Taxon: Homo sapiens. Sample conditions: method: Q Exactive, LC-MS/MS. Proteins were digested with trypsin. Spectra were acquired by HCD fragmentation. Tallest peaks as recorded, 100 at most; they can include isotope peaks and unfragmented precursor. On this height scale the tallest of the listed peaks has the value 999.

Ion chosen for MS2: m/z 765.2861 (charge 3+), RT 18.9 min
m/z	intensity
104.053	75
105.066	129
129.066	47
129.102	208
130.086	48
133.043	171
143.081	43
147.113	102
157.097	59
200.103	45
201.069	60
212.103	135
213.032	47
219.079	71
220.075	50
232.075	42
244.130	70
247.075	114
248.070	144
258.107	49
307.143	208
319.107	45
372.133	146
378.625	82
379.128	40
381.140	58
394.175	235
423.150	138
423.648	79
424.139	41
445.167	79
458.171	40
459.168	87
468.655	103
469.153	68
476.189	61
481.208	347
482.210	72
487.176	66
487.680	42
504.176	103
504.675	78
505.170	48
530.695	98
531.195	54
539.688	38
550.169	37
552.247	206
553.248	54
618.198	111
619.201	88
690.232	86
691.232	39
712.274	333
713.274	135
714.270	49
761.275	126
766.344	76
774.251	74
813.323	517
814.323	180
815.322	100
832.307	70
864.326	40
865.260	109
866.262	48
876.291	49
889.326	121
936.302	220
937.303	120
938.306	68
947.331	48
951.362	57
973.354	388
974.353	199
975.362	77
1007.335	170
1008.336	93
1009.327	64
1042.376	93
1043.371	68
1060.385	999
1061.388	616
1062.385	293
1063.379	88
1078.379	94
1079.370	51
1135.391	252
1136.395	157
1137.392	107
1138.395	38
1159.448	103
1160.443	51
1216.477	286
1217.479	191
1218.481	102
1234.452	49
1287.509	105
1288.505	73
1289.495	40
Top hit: MDPNC[+57.0215]SC[+57.0215]AAAGVSC[+57.0215]TC[+57.0215]ASSC[+57.0215]K (secure)
Modified residues: carbamidomethylation on C5, carbamidomethylation on C7, carbamidomethylation on C14, carbamidomethylation on C16 and carbamidomethylation on C20
Elemental formula: C84H140N28O35S6
Explained intensity: 82%
Cleavages seen: 17 of 20
Protein match: Metallothionein-1G (MT1G, P13640)
Taxon: Homo sapiens
Neutral mass: 2292.836 Da
Marked peaks:
147.113  y1
307.143  y2
394.175  y3
481.208  y4
552.247  y5
712.274  y6
813.323  y7
973.354  y8
487.176  y8^2
1060.385  y9
530.695  y9^2
1159.448  y10
1216.477  y11
1287.509  y12
247.075  b2
458.171  b4
618.198  b5
865.260  b7
936.302  b8
1007.335  b9
1078.379  b10
1135.391  b11
1234.452  b12
129.102  y1-H2O
130.086  y1-NH3
1042.376  y9-H2O
219.079  a2
129.066  int AG
143.081  int AA
157.097  int GV
200.103  int AAG
212.103  int PN
220.075  int C[+57.0215]S-CO
232.075  int C[+57.0215]A
244.130  int GVS
248.070  int C[+57.0215]S
319.107  int SC[+57.0215]A
372.133  int PNC[+57.0215]
459.168  int PNC[+57.0215]S
690.232  int PNC[+57.0215]SC[+57.0215]A
104.053  immonium M
133.043  immonium C(cam)
482.210  y4 M+1
487.680  y8^2 M+1
531.195  y9^2 M+1
553.248  y5 M+1
619.201  b5 M+1
691.232  int PNC[+57.0215]SC[+57.0215]A M+1
713.274  y6 M+1
814.323  y7 M+1
815.322  y7 M+2
866.262  b7 M+1
937.303  b8 M+1
938.306  b8 M+2
974.353  y8 M+1
975.362  y8 M+2
1008.336  b9 M+1
1043.371  y9-H2O M+1
1061.388  y9 M+1
1062.385  y9 M+2
1063.379  y9 M+3
1136.395  b11 M+1
1137.392  b11 M+2
1138.395  b11 M+3
1160.443  y10 M+1
1217.479  y11 M+1
1218.481  y11 M+2
1288.505  y12 M+1